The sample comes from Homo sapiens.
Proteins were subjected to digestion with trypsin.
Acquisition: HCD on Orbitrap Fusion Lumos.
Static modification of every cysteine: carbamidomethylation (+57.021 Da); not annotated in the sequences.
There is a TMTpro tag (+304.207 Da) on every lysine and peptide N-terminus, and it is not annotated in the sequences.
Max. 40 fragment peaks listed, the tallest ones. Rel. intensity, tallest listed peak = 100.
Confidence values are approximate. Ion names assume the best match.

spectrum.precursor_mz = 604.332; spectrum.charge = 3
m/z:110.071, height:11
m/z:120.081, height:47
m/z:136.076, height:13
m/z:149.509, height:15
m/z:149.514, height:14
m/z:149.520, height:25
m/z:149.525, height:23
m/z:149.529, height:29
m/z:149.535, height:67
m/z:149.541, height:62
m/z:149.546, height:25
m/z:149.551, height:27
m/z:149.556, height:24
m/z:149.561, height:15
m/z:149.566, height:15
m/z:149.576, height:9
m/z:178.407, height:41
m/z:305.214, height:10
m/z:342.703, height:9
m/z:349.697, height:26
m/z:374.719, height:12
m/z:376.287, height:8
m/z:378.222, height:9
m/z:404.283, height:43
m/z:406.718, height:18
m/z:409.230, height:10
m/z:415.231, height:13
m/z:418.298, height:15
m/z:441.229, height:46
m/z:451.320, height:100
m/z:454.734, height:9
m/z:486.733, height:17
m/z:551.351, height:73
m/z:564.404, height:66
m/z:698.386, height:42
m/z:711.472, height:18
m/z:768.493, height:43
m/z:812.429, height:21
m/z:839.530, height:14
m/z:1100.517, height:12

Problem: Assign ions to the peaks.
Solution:
451.320  y1+ +K
564.404  y2+ +L
711.472  y3+ +F
768.493  y4+ +G
839.530  y5+ +A
404.283  b1+ +V
551.351  b2+ +F
698.386  b3+ +M(ox)
812.429  b4+ +N
1100.517  b7+ +CAG
376.287  a1+
120.081  imm. F
305.214  whole tag

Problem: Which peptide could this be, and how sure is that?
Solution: VFM(ox)NCAGFLK - 99%

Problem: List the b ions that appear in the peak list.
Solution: b1, b2, b3, b4 and b7.

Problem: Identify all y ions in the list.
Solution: y1, y2, y3, y4 and y5.

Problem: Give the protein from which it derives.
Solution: Transcription elongation factor SPT6 (SUPT6H, Q7KZ85), residues 1027 to 1036.